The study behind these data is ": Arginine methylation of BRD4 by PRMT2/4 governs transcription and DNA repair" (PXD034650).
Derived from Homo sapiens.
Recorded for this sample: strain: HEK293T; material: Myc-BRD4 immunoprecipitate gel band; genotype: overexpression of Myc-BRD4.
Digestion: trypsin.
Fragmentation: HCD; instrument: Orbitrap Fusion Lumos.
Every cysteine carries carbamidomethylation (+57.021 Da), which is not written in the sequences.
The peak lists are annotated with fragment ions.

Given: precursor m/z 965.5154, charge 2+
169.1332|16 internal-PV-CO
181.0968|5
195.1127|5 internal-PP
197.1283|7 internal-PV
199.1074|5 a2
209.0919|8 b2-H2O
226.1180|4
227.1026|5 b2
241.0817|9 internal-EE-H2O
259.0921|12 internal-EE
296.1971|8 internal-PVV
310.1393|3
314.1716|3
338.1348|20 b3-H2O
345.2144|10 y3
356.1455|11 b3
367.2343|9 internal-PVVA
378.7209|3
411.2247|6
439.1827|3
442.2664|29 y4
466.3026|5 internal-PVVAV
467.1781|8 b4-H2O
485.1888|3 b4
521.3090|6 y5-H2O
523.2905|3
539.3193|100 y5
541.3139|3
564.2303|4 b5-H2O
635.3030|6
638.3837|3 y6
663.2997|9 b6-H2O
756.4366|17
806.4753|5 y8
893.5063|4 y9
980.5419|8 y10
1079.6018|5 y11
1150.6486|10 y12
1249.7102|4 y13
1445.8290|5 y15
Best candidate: EPEEPVVAVSSPAVPPPTK, near certain
Formula: C87H140N20O29
Precursor error: +3.5 ppm
Bond coverage: 13 of 18
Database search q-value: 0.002
Precursor neutral mass: 1929.016 Da